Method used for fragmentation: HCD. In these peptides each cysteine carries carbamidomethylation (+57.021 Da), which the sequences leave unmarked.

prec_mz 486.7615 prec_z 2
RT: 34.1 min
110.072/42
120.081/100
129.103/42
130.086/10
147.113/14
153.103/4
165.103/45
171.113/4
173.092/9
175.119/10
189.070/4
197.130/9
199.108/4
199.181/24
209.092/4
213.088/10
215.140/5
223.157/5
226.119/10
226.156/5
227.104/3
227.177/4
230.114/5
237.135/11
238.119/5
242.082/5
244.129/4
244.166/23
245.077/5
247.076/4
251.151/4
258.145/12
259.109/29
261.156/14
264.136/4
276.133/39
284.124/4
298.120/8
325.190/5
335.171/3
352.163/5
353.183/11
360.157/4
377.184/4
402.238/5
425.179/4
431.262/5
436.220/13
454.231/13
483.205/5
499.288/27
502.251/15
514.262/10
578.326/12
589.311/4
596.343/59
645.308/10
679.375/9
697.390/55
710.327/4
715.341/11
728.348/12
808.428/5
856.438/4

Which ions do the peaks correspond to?
147.113	y1
244.166	y2
402.238	y4
499.288	y5
596.343	y6
697.390	y7
276.133	b2
377.184	b3
129.103	y1-H2O
130.086	y1-NH3
226.156	y2-H2O
578.326	y6-H2O
679.375	y7-H2O
808.428	y8-NH3
259.109	b2-NH3
360.157	b3-NH3
171.113	internal TP-CO
199.108	internal TP
230.114	internal QT
353.183	internal PPSA
120.081	F immonium

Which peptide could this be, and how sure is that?
* FQTPPSAPK - 99%